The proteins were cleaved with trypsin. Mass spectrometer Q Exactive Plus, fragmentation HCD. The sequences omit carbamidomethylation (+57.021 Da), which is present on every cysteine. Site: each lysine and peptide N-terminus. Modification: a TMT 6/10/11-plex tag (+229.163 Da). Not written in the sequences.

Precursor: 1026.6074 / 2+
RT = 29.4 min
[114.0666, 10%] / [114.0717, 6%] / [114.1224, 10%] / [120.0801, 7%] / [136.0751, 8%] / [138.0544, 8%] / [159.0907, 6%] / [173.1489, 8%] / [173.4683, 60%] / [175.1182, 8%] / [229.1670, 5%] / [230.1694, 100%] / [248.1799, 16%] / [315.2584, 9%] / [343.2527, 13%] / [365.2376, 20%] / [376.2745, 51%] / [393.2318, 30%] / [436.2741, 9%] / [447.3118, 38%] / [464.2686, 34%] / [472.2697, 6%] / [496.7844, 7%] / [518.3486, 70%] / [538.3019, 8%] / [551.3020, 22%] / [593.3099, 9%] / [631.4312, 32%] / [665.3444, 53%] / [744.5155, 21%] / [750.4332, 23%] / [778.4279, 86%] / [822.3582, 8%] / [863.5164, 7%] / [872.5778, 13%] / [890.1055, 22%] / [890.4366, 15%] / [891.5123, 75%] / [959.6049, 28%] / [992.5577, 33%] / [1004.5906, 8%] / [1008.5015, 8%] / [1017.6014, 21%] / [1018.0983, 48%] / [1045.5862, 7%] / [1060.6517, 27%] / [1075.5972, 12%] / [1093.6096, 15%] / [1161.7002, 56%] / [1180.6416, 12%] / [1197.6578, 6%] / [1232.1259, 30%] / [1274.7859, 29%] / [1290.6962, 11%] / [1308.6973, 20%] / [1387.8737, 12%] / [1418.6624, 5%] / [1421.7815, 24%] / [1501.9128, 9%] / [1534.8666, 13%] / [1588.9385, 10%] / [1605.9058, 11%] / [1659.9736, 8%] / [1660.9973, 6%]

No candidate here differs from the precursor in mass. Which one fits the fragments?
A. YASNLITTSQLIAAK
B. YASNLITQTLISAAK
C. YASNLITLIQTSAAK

Candidate A, YASNLITTSQLIAAK. How many b and y ions match? 27 for A, 19 for B and 19 for C.

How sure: near certain
Ions assigned: y1 (376.2745), y2 (447.3118), y3 (518.3486), y4 (631.4312), y5 (744.5155), y6 (872.5778), y7 (959.6049), y8 (1060.6517), y9 (1161.7002), y10 (1274.7859), y11 (1387.8737), y12 (1501.9128), y13 (1588.9385), y14 (1659.9736), b1 (393.2318), b2 (464.2686), b3 (551.3020), b4 (665.3444), b5 (778.4279), b6 (891.5123), b7 (992.5577), b8 (1093.6096), b9 (1180.6416), b10 (1308.6973), b11 (1421.7815), b12 (1534.8666), b13 (1605.9058), b8-H2O (1075.5972), b10-H2O (1290.6962), a1 (365.2376), a2 (436.2741), a5 (750.4332), a6 (863.5164), prec-H2O++ (1017.6014), prec-NH3++ (1018.0983), imm(Y) (136.0751), whole tag (230.1694)